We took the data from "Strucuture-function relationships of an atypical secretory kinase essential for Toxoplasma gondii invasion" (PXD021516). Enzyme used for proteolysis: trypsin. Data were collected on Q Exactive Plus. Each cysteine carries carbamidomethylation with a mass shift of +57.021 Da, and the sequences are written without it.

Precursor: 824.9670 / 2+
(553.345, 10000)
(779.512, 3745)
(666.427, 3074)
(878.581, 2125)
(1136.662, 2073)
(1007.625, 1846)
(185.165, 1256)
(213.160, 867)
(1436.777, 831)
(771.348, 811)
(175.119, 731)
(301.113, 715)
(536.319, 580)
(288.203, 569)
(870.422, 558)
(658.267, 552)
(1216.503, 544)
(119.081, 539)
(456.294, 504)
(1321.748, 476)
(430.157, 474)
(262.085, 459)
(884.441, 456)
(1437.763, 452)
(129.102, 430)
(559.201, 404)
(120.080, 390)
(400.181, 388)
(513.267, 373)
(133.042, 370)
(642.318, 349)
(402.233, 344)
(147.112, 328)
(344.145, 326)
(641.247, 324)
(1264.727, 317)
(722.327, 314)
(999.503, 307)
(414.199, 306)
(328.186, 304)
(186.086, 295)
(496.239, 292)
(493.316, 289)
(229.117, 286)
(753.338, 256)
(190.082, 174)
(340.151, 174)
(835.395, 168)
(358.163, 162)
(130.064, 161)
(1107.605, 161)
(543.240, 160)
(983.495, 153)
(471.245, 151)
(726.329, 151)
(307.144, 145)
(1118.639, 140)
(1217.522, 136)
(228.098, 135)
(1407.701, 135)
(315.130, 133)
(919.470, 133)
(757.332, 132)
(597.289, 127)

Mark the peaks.
175.119 [y1], 185.165 [a2], 186.086 [int GQ], 213.160 [b2], 229.117 [int LD], 288.203 [y2], 301.113 [int DGQ], 315.130 [int GQE], 328.186 [b3], 340.151 [int EEV-H2O], 358.163 [int EEV], 414.199 [int LDGQ], 430.157 [int DGQE], 456.294 [y4], 471.245 [int EEVI], 496.239 [b5-NH3], 513.267 [b5], 536.319 [y5-NH3], 553.345 [y5], 666.427 [y6], 753.338 [b7-H2O], 771.348 [b7], 779.512 [y7], 870.422 [b8], 878.581 [y8], 983.495 [b9], 1007.625 [y9], 1136.662 [y10], 1264.727 [y11], 1321.748 [y12], 1436.777 [y13]

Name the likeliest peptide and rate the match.
VLDGQEEVILPPALR
Confidence: firm